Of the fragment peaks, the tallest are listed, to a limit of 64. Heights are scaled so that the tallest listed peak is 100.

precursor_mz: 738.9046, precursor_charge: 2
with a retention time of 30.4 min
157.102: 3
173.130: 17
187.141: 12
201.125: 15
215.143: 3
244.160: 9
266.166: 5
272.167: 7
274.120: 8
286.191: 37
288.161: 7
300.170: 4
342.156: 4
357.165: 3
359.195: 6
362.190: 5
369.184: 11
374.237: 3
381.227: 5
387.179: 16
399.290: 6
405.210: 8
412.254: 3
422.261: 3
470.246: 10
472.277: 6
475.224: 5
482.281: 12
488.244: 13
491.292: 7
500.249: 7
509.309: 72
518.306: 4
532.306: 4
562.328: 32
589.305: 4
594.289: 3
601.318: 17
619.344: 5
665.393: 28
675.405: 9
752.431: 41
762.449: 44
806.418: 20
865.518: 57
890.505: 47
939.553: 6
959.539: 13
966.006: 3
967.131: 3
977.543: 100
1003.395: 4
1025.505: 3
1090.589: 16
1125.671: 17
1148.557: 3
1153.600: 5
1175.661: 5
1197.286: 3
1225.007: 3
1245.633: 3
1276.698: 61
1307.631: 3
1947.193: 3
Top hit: SIADLSQSIYIPR(me)
Estimated probability: 85%
Also possible: none close
Calculated mass: 1475.7984 Da
Error: -2.5 ppm
Intensity explained: 49%
Bonds covered: 9 of 12
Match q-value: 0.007
Ions assigned: 173.130 a_2 | 201.125 b_2 | 244.160 a_3 | 272.167 b_3 | 286.191 y_2 | 359.195 a_4 | 369.184 b_4-H2O | 387.179 b_4 | 562.328 y_4 | 675.405 y_5 | 762.449 y_6 | 890.505 y_7 | 959.539 y_8-H2O | 977.543 y_8 | 1090.589 y_9 | 1276.698 y_11

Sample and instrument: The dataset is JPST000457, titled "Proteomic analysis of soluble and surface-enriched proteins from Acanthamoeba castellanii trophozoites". The sample: organism: Acanthamoeba castellanii; material: trophozoite cells; method: SDS-PAGE gel bands, nanoESI LC-MS/MS. For digestion, trypsin was used.